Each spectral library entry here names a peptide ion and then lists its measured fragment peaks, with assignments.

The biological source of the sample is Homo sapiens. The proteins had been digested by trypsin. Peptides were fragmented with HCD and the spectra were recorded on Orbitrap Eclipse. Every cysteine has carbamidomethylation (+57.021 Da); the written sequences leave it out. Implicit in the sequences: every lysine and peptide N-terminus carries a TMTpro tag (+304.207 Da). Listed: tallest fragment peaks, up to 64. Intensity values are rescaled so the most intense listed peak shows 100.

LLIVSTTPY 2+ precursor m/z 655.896
112.010 ... 2
112.029 ... 2
112.062 ... 2
118.147 ... 2
120.080 ... 4
124.802 ... 2
136.075 ... 2 = imm Y
139.907 ... 2
139.911 ... 2
139.917 ... 2
148.520 ... 2
148.600 ... 2
157.942 ... 2
158.011 ... 2
158.029 ... 2
168.296 ... 2
168.372 ... 2
171.076 ... 2
171.112 ... 2 = internal TP-CO
181.608 ... 22
181.615 ... 8
182.080 ... 3 = y1
185.091 ... 7
187.107 ... 2 = internal VS
199.107 ... 2 = internal TP
230.169 ... 2
233.127 ... 2
233.180 ... 2
252.133 ... 3
279.121 ... 2
279.133 ... 100 = y2
305.213 ... 5 = intact tag
322.736 ... 3
372.269 ... 4
380.180 ... 4 = y3
390.302 ... 7 = a1
394.153 ... 2
406.780 ... 2
415.786 ... 3
418.297 ... 28 = b1
445.205 ... 2
451.318 ... 8
503.387 ... 3 = a2
507.827 ... 4
531.380 ... 63 = b2
541.188 ... 5
566.345 ... 8
616.469 ... 5 = a3
644.464 ... 98 = b3
679.427 ... 2
688.256 ... 4
703.427 ... 2
743.532 ... 33 = b4
801.338 ... 3
812.552 ... 9 = b5-H2O
830.563 ... 16 = b5
887.585 ... 3
895.589 ... 8
903.614 ... 2 = a6
913.599 ... 16 = b6-H2O
931.608 ... 3 = b6
970.620 ... 3
996.637 ... 3
1014.647 ... 7 = b7-H2O
Conf.: near certain

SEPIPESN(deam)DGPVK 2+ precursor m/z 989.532
112.450 ... 13
112.457 ... 16
112.460 ... 14
112.500 ... 14
112.515 ... 11
112.529 ... 17
112.532 ... 16
118.608 ... 14
118.616 ... 11
118.619 ... 20
118.649 ... 15
118.655 ... 12
118.663 ... 11
118.693 ... 14
118.697 ... 22
125.289 ... 15
125.298 ... 13
125.301 ... 13
125.337 ... 11
125.382 ... 19
140.460 ... 11
140.471 ... 12
140.520 ... 13
140.570 ... 18
149.118 ... 11
149.160 ... 11
149.191 ... 11
149.218 ... 22
158.589 ... 12
158.635 ... 16
158.689 ... 15
168.982 ... 12
180.437 ... 12
180.493 ... 12
180.558 ... 12
181.610 ... 100
193.079 ... 11
207.270 ... 12
222.739 ... 11
230.169 ... 17
233.180 ... 21
240.210 ... 14
259.814 ... 11
305.213 ... 31 = intact tag
392.245 ... 36 = b1
451.319 ... 57 = y1
493.291 ... 24 = a2
521.287 ... 70 = b2
544.187 ... 12 = internal PESN(deam)D
618.340 ... 41 = b3
647.440 ... 14 = y3
671.114 ... 11
703.429 ... 31 = a4
704.460 ... 52 = y4
731.424 ... 44 = b4
819.483 ... 21 = y5
934.510 ... 12 = y6
935.514 ... 13 = y6 M+1
1247.642 ... 38 = y9
1248.642 ... 49 = y9 M+1
1352.056 ... 11
1457.789 ... 11 = y11
1637.529 ... 11
1821.816 ... 12
Conf.: near certain

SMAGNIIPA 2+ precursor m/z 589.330
172.071 ... 4 = internal GN
181.611 ... 10
187.107 ... 63 = y2
227.102 ... 1
230.169 ... 2
240.133 ... 1
243.108 ... 2 = internal AGN
297.665 ... 4
300.191 ... 2 = y3
305.213 ... 2 = intact tag
326.175 ... 2
341.144 ... 2
360.686 ... 1
383.196 ... 1
392.245 ... 6 = b1
439.738 ... 6
451.318 ... 1
505.274 ... 1 = b2-H2O
507.291 ... 1
523.285 ... 12 = b2
594.322 ... 14 = b3
651.343 ... 15 = b4
720.366 ... 1
723.364 ... 4
724.367 ... 9
737.391 ... 11 = a5
764.383 ... 1
765.385 ... 100 = b5
805.435 ... 1
834.480 ... 2
850.474 ... 15 = a6
878.469 ... 37 = b6
950.464 ... 2
963.557 ... 2 = a7
991.552 ... 6 = b7
1016.553 ... 2
1022.576 ... 1
1064.500 ... 1
Conf.: near certain